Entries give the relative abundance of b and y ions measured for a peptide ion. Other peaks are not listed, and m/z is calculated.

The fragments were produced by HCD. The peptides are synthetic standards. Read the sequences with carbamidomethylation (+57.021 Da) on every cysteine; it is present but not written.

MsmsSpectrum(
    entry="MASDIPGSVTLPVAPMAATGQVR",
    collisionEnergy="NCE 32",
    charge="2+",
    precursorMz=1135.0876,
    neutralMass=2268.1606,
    mz_array=[175.119, 203.085, 274.187, 290.117, 402.246, 405.144, 459.267, 518.228, 560.315, 599.324, 615.281, 631.352, 655.866, 672.302, 702.389, 759.334, 833.430, 858.403, 876.477, 930.483, 933.019, 959.450, 1001.520, 1072.534, 1100.588, 1197.641, 1310.725, 1411.773, 1510.841, 1597.873, 1654.895, 1751.947],
    intensity_array=[220, 667, 89, 192, 38, 2224, 237, 582, 214, 150, 63, 271, 35, 88, 185, 76, 54, 181, 580, 2397, 70, 430, 1176, 163, 238, 10000, 1052, 2014, 516, 178, 254, 2905],
    label=["y(1)", "b(2)", "y(2)", "b(3)", "y(3)", "b(4)", "y(4)", "b(5)", "y(5)", "y(12)++", "b(6)", "y(6)", "y(13)++", "b(7)", "y(7)", "b(8)", "y(8)", "b(9)", "y(18)++", "y(9)", "y(19)++", "b(10)", "y(10)", "b(11)", "y(11)", "y(12)", "y(13)", "y(14)", "y(15)", "y(16)", "y(17)", "y(18)"]
)

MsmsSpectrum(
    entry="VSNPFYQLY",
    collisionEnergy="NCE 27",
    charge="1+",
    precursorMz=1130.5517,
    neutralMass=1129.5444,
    mz_array=[182.081, 295.165, 301.151, 398.203, 423.224, 545.272, 586.287, 708.335, 733.356, 830.408, 836.394, 944.451, 949.478],
    intensity_array=[775, 456, 1616, 1949, 1206, 3477, 1289, 4846, 100, 10000, 6074, 1148, 5234],
    label=["y(1)", "y(2)", "b(3)", "b(4)", "y(3)", "b(5)", "y(4)", "b(6)", "y(5)", "y(6)", "b(7)", "y(7)", "b(8)"]
)

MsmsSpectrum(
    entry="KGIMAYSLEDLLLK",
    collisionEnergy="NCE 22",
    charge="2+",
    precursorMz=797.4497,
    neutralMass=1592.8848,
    mz_array=[147.113, 186.124, 260.197, 299.208, 373.281, 376.194, 430.248, 486.365, 501.285, 554.771, 601.392, 611.313, 664.349, 667.855, 724.397, 730.435, 751.381, 843.519, 864.465, 930.551, 993.507, 1093.614, 1108.534, 1164.651, 1221.618, 1295.692, 1334.702, 1408.776, 1447.786, 1465.797],
    intensity_array=[6211, 1094, 8457, 3508, 2164, 515, 4375, 10000, 5635, 1660, 2172, 4722, 4539, 4438, 1709, 1998, 1671, 1782, 1272, 4839, 1538, 5957, 6812, 3711, 3484, 3384, 5215, 840, 4375, 5308],
    label=["y(1)", "b(2)", "y(2)", "b(3)", "y(3)", "b(7)++", "b(4)", "y(4)", "b(5)", "b(10)++", "y(5)", "b(11)++", "b(6)", "b(12)++", "b(13)++", "y(6)", "b(7)", "y(7)", "b(8)", "y(8)", "b(9)", "y(9)", "b(10)", "y(10)", "b(11)", "y(11)", "b(12)", "y(12)", "b(13)", "y(13)"]
)

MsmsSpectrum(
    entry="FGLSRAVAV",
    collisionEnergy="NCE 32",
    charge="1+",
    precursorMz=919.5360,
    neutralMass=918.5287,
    mz_array=[189.123, 288.192, 318.181, 405.213, 515.330, 561.314, 602.362, 632.352, 715.446, 731.420, 772.468, 802.457],
    intensity_array=[558, 156, 1600, 1238, 1028, 10000, 1279, 2396, 364, 2524, 673, 4888],
    label=["y(2)", "y(3)", "b(3)", "b(4)", "y(5)", "b(5)", "y(6)", "b(6)", "y(7)", "b(7)", "y(8)", "b(8)"]
)

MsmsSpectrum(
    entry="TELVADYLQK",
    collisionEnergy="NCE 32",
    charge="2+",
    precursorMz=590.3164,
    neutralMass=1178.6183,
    mz_array=[147.113, 231.098, 275.171, 344.182, 388.255, 418.729, 443.250, 475.271, 551.319, 666.346, 737.383, 836.451, 949.535, 1078.578],
    intensity_array=[342, 10000, 1071, 3181, 844, 48, 302, 63, 1488, 1252, 6079, 4177, 4900, 215],
    label=["y(1)", "b(2)", "y(2)", "b(3)", "y(3)", "y(7)++", "b(4)", "y(8)++", "y(4)", "y(5)", "y(6)", "y(7)", "y(8)", "y(9)"]
)

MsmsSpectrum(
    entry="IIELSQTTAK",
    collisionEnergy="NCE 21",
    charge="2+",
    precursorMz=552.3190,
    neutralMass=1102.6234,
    mz_array=[147.113, 218.150, 227.175, 318.172, 319.198, 356.218, 374.714, 420.245, 439.235, 469.302, 495.777, 548.304, 556.334, 635.336, 684.393, 748.420, 785.440, 877.463, 886.488, 957.525, 990.547],
    intensity_array=[158, 189, 5815, 48, 193, 2048, 13, 310, 400, 623, 845, 487, 140, 2201, 59, 2313, 68, 10000, 29, 28, 735],
    label=["y(1)", "y(2)", "b(2)", "y(6)++", "y(3)", "b(3)", "y(7)++", "y(4)", "y(8)++", "b(4)", "y(9)++", "y(5)", "b(5)", "y(6)", "b(6)", "y(7)", "b(7)", "y(8)", "b(8)", "b(9)", "y(9)"]
)

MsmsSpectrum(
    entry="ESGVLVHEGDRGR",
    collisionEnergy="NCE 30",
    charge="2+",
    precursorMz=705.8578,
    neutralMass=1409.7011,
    mz_array=[175.119, 232.140, 373.172, 388.242, 413.699, 463.234, 486.256, 519.776, 560.290, 597.821, 641.337, 689.333, 722.383, 826.391, 851.426, 908.447, 1023.474],
    intensity_array=[1520, 3440, 1823, 10000, 1967, 2231, 2074, 2600, 1759, 1290, 5898, 2119, 1450, 1901, 1420, 2356, 6230],
    label=["y(1)", "y(2)", "b(4)", "y(3)", "y(7)++", "y(8)++", "b(5)", "y(9)++", "y(5)", "y(11)++", "y(12)++", "y(6)", "b(7)", "y(7)", "b(8)", "b(9)", "b(10)"]
)